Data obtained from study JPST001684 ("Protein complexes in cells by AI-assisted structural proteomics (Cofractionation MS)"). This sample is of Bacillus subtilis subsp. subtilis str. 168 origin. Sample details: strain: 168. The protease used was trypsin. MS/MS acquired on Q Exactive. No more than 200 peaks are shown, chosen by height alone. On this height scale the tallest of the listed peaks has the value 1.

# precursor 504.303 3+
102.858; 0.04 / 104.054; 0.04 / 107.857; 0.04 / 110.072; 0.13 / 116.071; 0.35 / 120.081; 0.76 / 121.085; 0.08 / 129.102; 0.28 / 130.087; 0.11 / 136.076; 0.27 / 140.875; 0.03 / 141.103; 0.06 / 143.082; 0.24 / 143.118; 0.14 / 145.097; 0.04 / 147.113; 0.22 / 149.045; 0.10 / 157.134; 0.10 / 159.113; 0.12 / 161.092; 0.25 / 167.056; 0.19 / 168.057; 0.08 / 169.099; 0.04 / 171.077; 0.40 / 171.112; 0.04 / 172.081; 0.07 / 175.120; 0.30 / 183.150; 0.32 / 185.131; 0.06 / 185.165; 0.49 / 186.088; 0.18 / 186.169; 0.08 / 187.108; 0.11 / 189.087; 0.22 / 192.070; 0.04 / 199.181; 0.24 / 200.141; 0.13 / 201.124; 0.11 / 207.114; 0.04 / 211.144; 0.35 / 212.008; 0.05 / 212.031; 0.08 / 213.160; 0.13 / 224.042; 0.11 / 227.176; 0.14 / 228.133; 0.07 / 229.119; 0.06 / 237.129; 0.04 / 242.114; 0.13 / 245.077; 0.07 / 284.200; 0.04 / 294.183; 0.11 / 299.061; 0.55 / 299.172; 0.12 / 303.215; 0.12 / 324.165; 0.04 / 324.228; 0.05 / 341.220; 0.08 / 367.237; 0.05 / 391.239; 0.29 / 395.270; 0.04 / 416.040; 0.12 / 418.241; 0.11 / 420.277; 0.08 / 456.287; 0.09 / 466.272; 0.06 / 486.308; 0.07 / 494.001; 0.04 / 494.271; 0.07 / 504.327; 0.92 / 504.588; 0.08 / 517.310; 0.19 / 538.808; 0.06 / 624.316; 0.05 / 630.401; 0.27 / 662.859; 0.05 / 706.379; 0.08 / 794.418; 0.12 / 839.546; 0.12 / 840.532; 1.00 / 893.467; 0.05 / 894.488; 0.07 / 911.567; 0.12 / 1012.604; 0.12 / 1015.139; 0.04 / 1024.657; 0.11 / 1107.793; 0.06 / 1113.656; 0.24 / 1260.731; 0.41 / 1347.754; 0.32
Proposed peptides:
- STANLLAPIIVN[Deamidated]RK, probability 0.99
Matched intensity: 30%
Cleavages seen: 9 of 13
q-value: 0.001
Protein match: Flagellar assembly factor FliW (fliW, P96503)
Observed mass: 1509.887 Da
Residues the ladder does not order: S1-T2, A3-L5, P8-I9
Peak assignments:
129.102	y1-H2O
130.087	y1-NH3
147.113	y1
161.092	a2
171.077	b2-H2O
172.081	b2-H2O isotope
189.087	b2
242.114	b3-H2O
299.172	internal-ANL
303.215	y2
324.228	internal-PII
341.220	internal-NLL
418.241	y3
456.287	y8++
517.310	y4
630.401	y5
840.532	y7
911.567	y8
1024.657	y9
1347.754	b13-NH3